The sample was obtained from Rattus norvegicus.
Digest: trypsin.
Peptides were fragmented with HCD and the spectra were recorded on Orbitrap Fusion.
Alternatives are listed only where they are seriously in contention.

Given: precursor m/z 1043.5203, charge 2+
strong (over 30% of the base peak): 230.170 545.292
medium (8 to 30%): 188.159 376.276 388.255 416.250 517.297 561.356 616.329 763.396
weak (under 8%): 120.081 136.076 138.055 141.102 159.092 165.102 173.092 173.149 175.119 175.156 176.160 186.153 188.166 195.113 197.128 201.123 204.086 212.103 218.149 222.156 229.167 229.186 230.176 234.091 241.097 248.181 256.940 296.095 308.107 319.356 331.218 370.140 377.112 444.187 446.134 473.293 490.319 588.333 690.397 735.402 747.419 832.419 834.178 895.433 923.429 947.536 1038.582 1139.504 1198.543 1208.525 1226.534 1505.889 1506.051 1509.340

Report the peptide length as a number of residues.
Residues: 14.

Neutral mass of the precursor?
Computed: 2085.026 Da. Method: (m/z − 1.00728) × 2.

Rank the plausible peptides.
[TMT6plex]-WEAFC[Carbamidomethyl]TDSLGEANK[TMT6plex]
Confidence: firm

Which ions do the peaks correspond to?
Imm-F (120.081) | Imm-W (159.092) | SL internal (201.123) | cleaved tag (230.170) | FC[Carbamidomethyl] internal (308.107) | y1 (376.276) | C[Carbamidomethyl]TD internal (377.112) | a1 (388.255) | b1 (416.250) | y2-NH3 (473.293) | y2 (490.319) | a2 (517.297) | b2 (545.292) | y3 (561.356) | a3 (588.333) | b3 (616.329) | y4 (690.397) | a4 (735.402) | y5 (747.419) | b4 (763.396) | a5 (895.433) | b5 (923.429) | y7 (947.536) | b7 (1139.504) | a8 (1198.543) | b8-H2O (1208.525) | b8 (1226.534)

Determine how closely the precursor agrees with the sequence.
The error is +0.8 ppm, given a calculated m/z of 1043.5194.

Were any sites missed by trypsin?
No site was missed.